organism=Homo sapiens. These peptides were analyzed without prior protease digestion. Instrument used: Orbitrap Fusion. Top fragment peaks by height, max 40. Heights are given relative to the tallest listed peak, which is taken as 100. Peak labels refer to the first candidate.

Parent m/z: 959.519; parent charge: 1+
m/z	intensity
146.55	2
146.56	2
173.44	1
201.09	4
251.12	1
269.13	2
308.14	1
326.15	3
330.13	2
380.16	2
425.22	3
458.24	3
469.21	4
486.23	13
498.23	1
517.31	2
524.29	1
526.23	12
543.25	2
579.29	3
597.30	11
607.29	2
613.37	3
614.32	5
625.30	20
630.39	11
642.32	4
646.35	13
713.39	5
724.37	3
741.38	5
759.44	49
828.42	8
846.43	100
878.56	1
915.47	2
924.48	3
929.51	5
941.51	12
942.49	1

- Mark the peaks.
  201.09 -> b2 | 330.13 -> b3 | 458.24 -> a4 | 469.21 -> b4-NH3 | 486.23 -> b4 | 526.23 -> b5-NH3 | 543.25 -> b5 | 613.37 -> y6-NH3 | 614.32 -> a6 | 625.30 -> b6-NH3 | 630.39 -> y6 | 642.32 -> b6 | 724.37 -> b7-NH3 | 759.44 -> y7 | 828.42 -> b8 | 941.51 -> prec-H2O | 942.49 -> prec-NH3

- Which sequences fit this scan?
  {"AEERGVVSI": "99%"}

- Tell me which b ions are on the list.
  b2, b3, b4, b5, b6 and b8.

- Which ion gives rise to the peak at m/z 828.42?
  m/z: 828.42 | Ion: b8 | Description: the first 8 residues (AEERGVVS), charge 1+